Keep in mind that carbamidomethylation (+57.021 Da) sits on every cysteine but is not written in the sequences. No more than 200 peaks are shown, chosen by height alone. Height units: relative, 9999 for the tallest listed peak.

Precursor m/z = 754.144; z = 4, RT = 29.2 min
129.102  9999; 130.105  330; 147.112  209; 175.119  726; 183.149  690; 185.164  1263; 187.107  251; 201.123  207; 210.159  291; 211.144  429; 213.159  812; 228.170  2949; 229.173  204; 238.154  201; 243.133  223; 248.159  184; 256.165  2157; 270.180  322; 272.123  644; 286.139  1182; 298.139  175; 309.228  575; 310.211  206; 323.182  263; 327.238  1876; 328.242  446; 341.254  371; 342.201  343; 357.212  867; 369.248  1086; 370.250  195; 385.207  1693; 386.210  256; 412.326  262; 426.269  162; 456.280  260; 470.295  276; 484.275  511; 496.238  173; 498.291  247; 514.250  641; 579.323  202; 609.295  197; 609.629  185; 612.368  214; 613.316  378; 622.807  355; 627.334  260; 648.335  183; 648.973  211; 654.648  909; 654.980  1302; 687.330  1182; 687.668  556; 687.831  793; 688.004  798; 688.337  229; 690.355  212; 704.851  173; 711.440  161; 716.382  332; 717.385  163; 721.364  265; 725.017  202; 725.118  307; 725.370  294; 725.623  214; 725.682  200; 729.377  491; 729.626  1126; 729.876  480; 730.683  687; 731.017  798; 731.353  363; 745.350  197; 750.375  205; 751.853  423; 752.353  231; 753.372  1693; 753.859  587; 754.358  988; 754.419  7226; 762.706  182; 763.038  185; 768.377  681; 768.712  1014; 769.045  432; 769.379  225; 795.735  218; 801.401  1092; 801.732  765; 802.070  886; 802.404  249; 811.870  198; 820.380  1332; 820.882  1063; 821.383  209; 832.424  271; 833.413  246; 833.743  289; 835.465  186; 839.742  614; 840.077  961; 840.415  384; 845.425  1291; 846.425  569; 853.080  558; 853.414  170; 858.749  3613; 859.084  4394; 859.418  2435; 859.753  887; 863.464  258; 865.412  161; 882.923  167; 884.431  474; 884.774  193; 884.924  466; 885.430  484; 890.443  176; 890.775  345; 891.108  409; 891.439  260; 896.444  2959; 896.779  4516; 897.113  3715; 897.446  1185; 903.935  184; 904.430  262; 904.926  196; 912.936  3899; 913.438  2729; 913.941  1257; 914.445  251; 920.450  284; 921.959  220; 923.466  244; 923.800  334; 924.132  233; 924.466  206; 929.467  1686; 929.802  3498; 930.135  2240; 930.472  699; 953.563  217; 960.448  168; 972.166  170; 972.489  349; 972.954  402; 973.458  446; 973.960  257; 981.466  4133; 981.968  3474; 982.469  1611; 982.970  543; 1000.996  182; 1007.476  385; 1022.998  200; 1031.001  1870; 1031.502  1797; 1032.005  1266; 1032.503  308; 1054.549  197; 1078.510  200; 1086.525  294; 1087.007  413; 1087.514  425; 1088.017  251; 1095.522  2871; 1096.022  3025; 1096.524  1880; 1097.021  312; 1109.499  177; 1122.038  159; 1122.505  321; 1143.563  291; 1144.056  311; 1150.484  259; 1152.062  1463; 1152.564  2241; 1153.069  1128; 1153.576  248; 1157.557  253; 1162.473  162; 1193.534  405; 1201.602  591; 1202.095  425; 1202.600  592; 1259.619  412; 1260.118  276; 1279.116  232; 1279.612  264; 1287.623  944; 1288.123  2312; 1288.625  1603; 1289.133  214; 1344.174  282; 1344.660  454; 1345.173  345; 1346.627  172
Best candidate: VKVLGDVIEVHGKHEERQDEHGFISR
Conf.: confident
PTMs: none
Chemical formula: C131H209N41O41
Intensity explained: 72%
Protein: Alpha-crystallin B chain (CRYAB, P02511)
Protein's organism: Homo sapiens
Residues the ladder does not order: R17-Q18, G22-S25
Identified fragments: 175.119 [y1] | 579.323 [y5] | 716.382 [y6] | 845.425 [y7] | 960.448 [y8] | 622.807 [y10²⁺] | 687.330 [y11²⁺] | 751.853 [y12²⁺] | 820.380 [y13²⁺] | 884.431 [y14²⁺] | 912.936 [y15²⁺] | 981.466 [y16²⁺] | 654.648 [y16³⁺] | 1031.001 [y17²⁺] | 1095.522 [y18²⁺] | 730.683 [y18³⁺] | 1152.062 [y19²⁺] | 768.377 [y19³⁺] | 1201.602 [y20²⁺] | 801.401 [y20³⁺] | 839.742 [y21³⁺] | 1287.623 [y22²⁺] | 858.749 [y22³⁺] | 1344.174 [y23²⁺] | 896.444 [y23³⁺] | 929.467 [y24³⁺] | 972.166 [y25³⁺] | 729.377 [y25⁴⁺] | 228.170 [b2] | 327.238 [b3] | 612.368 [b6] | 711.440 [b7] | 953.563 [b9] | 811.870 [y13-NH3²⁺] | 903.935 [y15-H2O²⁺] | 904.430 [y15-NH3²⁺] | 972.954 [y16-NH3²⁺] | 1086.525 [y18-H2O²⁺] | 1087.007 [y18-NH3²⁺] | 1279.116 [y22-NH3²⁺] | 210.159 [b2-H2O] | 211.144 [b2-NH3] | 309.228 [b3-H2O] | 310.211 [b3-NH3] | 185.164 [internal-VL-CO] | 201.123 [internal-IS] | 213.159 [internal-VL] | 243.133 [internal-IE] | 270.180 [internal-VLG] | 272.123 [internal-GDV] | 286.139 [internal-LGD] | 323.182 [internal-HGK] | 341.254 [internal-KVL] | 342.201 [internal-VIE] | 385.207 [internal-VLGD] | 229.173 [b2+i] | 328.242 [b3+i] | 386.210 [internal-VLGD+i] | 654.980 [y16³⁺+i] | 687.831 [y11²⁺+i] | 688.337 [y11²⁺+2i] | 717.385 [y6+i] | 729.626 [y25⁴⁺+i] | 729.876 [y25⁴⁺+2i] | 731.017 [y18³⁺+i] | 731.353 [y18³⁺+2i] | 752.353 [y12²⁺+i] | 768.712 [y19³⁺+i] | 769.045 [y19³⁺+2i] | 769.379 [y19³⁺+3i] | 801.732 [y20³⁺+i] | 802.070 [y20³⁺+2i] | 802.404 [y20³⁺+3i] | 820.882 [y13²⁺+i] | 821.383 [y13²⁺+2i] | 840.077 [y21³⁺+i] | 840.415 [y21³⁺+2i] | 846.425 [y7+i] | 859.084 [y22³⁺+i] | 859.418 [y22³⁺+2i] | 859.753 [y22³⁺+3i] | 896.779 [y23³⁺+i] | 897.113 [y23³⁺+2i] | 897.446 [y23³⁺+3i] | 904.926 [y15-NH3²⁺+i] | 913.438 [y15²⁺+i] | 913.941 [y15²⁺+2i] | 914.445 [y15²⁺+3i] | 929.802 [y24³⁺+i] | 930.135 [y24³⁺+2i] | 930.472 [y24³⁺+3i] | 973.458 [y16-NH3²⁺+i] | 973.960 [y16-NH3²⁺+2i] | 981.968 [y16²⁺+i] | 982.469 [y16²⁺+2i] | 982.970 [y16²⁺+3i] | 1031.502 [y17²⁺+i] | 1032.005 [y17²⁺+2i] | 1032.503 [y17²⁺+3i] | 1087.514 [y18-NH3²⁺+i] | 1088.017 [y18-NH3²⁺+2i] | 1096.022 [y18²⁺+i] | 1096.524 [y18²⁺+2i] | 1097.021 [y18²⁺+3i] | 1152.564 [y19²⁺+i] | 1153.069 [y19²⁺+2i] | 1153.576 [y19²⁺+3i] | 1202.095 [y20²⁺+i] | 1202.600 [y20²⁺+2i] | 1279.612 [y22-NH3²⁺+i] | 1288.123 [y22²⁺+i] | 1288.625 [y22²⁺+2i] | 1289.133 [y22²⁺+3i]

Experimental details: The origin of the sample is Homo sapiens. Proteins were digested with trypsin. The experiment used HCD for fragmentation.